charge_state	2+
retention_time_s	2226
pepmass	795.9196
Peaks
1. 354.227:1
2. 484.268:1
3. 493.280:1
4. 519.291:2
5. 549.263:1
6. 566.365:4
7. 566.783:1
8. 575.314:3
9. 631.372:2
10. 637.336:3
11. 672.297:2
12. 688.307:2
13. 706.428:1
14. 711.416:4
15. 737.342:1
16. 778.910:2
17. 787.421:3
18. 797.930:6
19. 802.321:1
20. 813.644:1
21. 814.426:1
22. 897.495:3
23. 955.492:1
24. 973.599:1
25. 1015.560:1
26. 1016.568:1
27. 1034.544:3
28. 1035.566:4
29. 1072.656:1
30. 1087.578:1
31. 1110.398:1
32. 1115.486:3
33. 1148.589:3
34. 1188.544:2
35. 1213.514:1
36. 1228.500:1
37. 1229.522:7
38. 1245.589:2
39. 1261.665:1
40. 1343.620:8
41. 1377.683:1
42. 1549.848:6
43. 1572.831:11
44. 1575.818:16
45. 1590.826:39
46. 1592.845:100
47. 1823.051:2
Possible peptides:
1) ESLLNHFLYEVAR - probable
Modified residues: none; Theoretical neutral mass: 1589.8202 Da; Cleavages seen: 5 of 12; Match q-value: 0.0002; From protein: Afamin (AFM, P43652); Residues: 156-168; Protein's organism: Homo sapiens; Residues the ladder does not order: E1-L3, F7-L8, Y9-R13
Interpreted peaks:
mz,ion
637.34,y5
897.50,y7
1034.54,y8
1148.59,y9
1261.67,y10
1590.83,prec

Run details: The sample was obtained from Homo sapiens. Protein cleavage by trypsin. Acquisition instrument: maXis.